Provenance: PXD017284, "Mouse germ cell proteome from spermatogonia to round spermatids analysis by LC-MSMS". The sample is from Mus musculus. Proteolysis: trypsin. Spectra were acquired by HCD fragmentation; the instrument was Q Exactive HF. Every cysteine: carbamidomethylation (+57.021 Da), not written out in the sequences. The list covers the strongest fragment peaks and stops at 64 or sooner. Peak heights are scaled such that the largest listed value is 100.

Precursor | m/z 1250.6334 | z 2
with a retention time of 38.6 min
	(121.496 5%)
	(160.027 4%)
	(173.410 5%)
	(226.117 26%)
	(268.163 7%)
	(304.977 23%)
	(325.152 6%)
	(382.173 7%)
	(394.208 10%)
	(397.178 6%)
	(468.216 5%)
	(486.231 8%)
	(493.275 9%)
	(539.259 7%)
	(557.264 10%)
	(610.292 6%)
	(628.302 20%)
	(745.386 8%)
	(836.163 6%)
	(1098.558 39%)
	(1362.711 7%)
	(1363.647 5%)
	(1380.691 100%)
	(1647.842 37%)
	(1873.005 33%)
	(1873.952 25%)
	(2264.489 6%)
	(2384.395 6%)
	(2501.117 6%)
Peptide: ASQQAAAPQPAVPGQPQQGSFVAHK
Chance of being right: 0.90
Other candidates: none close
Precursor error: -3.8 ppm | Bonds covered: 7 of 24 | Organism: Mus musculus
Fragment assignments: 745.39 [y7] | 1098.56 [y10] | 1380.69 [y13] | 1647.84 [y16] | 486.23 [b5] | 557.26 [b6] | 628.30 [b7] | 1363.65 [y13-NH3] | 397.18 [b4-H2O] | 468.22 [b5-H2O] | 539.26 [b6-H2O] | 610.29 [b7-H2O] | 226.12 [PQ internal] | 268.16 [PAV internal] | 394.21 [APQP internal] | 493.28 [PQPAV internal]